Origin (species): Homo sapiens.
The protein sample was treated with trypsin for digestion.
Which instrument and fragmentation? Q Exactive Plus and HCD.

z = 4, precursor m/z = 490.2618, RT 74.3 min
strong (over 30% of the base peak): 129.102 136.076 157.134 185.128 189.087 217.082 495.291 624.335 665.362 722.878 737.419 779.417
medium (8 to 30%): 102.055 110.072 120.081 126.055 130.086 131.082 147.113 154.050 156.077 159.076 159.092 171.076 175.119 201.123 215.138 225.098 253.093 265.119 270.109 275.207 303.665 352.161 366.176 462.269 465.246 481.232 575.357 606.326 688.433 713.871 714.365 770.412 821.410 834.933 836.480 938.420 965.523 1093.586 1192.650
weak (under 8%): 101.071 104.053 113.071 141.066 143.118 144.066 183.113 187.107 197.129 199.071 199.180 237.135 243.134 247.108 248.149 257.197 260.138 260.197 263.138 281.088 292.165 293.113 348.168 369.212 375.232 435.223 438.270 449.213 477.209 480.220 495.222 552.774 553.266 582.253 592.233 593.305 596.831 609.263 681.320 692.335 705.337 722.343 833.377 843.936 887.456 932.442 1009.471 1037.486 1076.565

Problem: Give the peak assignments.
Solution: {"147.113": "y1 +K", "275.207": "y2 +K", "438.270": "y3 +Y", "495.291": "y4 +G", "248.149": "y4²⁺", "624.335": "y5 +E", "737.419": "y6 +L", "369.212": "y6²⁺", "836.480": "y7 +V", "965.523": "y8 +E", "1093.586": "y9 +Q", "1192.650": "y10 +V", "596.831": "y10²⁺", "665.362": "y11²⁺ +H", "722.878": "y12²⁺ +D", "779.417": "y13²⁺ +L", "843.936": "y14²⁺ +E", "887.456": "y15²⁺ +S", "185.128": "b2 +LA", "129.102": "y1-H2O", "130.086": "y1-NH3", "257.197": "y2-H2O", "606.326": "y5-H2O", "303.665": "y5-H2O²⁺", "1076.565": "y9-NH3", "713.871": "y12-H2O²⁺", "714.365": "y12-NH3²⁺", "770.412": "y13-H2O²⁺", "834.933": "y14-H2O²⁺", "552.774": "b10-H2O²⁺", "553.266": "b10-NH3²⁺", "157.134": "a2", "131.082": "AS-CO internal", "141.066": "AS-H2O internal", "159.076": "AS internal", "189.087": "SE-CO internal", "199.071": "SE-H2O internal", "215.138": "EL-CO internal", "217.082": "SE internal", "225.098": "DH-CO internal", "237.135": "HV internal", "243.134": "EL internal", "253.093": "DH internal", "292.165": "YK internal", "352.161": "DHV internal", "366.176": "LDH internal", "465.246": "LDHV internal", "480.220": "DHVQ internal", "495.222": "ELDH internal", "101.071": "imm. Q", "102.055": "imm. E", "110.072": "imm. H", "136.076": "imm. Y"}

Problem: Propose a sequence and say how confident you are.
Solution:
#1 LASELDHVQEVLEGYKK [99%]

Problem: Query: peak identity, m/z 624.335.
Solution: You are looking at y5 at m/z 624.335, which corresponds to the last 5 residues (EGYKK), charge 1+.

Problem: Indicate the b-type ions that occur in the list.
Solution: b2.

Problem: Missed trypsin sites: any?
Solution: n = 1; after K16.